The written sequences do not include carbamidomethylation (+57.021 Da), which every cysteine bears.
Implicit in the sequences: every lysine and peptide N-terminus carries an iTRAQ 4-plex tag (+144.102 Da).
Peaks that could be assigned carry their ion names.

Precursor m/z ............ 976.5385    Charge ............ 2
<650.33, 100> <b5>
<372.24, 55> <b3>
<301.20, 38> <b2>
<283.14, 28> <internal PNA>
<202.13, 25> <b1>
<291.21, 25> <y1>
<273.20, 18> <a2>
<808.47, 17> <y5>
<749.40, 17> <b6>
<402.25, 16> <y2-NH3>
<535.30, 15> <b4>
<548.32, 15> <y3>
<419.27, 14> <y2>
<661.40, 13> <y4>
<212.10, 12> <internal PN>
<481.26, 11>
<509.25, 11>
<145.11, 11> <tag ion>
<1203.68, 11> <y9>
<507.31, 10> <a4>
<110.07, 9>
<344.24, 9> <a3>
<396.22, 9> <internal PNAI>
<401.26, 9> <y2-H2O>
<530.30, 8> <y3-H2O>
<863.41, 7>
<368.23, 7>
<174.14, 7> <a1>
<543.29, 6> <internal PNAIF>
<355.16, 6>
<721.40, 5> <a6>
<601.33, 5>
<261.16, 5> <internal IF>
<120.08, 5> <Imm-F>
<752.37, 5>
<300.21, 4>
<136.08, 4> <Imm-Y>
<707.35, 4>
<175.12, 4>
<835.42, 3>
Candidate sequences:
* GVAYDVPNAIFLEQK [high, 99%]
Mods: only the fixed ones | Calculated mass: 1951.0658 Da | Mass error: -1.7 ppm | Share of listed intensity explained: 87% | Cleavages seen: 11 of 14 | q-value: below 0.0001 | From protein: Lanosterol 14-alpha demethylase (Cyp51a1, Q8K0C4) | Residues: 142-156 | Precursor neutral mass: 1951.062 Da

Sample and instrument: The sample was sourced from Mus musculus. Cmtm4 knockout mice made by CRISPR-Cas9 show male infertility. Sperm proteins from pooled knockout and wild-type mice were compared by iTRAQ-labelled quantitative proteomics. Sample details: material: sperm; itraq mix: Cmtm4 knockout and wild type. The protease used was trypsin. Run on Q Exactive.